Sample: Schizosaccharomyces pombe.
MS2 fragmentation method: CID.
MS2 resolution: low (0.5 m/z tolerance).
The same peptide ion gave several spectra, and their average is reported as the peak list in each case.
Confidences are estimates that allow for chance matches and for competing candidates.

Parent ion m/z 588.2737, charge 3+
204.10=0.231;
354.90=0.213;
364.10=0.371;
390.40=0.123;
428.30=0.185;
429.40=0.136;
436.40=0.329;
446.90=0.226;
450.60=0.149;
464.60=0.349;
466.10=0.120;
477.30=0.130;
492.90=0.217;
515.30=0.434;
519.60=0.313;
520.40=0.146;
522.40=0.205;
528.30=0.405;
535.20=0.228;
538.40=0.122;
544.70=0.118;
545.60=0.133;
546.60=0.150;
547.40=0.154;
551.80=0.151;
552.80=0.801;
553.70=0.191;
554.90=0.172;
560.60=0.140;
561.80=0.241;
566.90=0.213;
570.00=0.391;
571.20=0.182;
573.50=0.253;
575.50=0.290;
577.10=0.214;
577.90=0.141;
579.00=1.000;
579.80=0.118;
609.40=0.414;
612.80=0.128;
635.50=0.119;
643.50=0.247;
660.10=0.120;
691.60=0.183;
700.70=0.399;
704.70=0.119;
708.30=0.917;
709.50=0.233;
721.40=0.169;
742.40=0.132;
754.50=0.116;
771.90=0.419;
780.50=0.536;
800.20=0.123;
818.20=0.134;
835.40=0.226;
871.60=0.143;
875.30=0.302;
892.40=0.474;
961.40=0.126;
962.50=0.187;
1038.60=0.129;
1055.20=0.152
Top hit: HIDTAAVYGNEDIC[Carbamidomethyl]GK [99%]
Modified residues: carbamidomethylation on C14
Molecular formula: C74H115N21O27S
Calculated mass: 1761.7992 Da
Bonds covered: 9 of 15
From protein: Uncharacterized oxidoreductase P32A8.02 (SPAP32A8.02, Q9C1X5)
Residues: 48-63
Order not fixed by the main ion series: H1-A5, E11-D12, G15-K16
Fragment matches:
* 204.10 = y(2)
* 354.90 = b(7)(2+)
* 364.10 = y(3)
* 436.40 = b(8)(2+)
* 446.90 = y(8)(2+)
* 464.60 = b(9)(2+)
* 477.30 = y(4)
* 528.30 = y(9)(2+)
* 538.40 = b(5)
* 609.40 = b(6)
* 700.70 = b(13)(2+)
* 708.30 = b(7)
* 721.40 = y(6)
* 780.50 = b(14)(2+)
* 835.40 = y(7)
* 871.60 = b(8)
* 892.40 = y(8)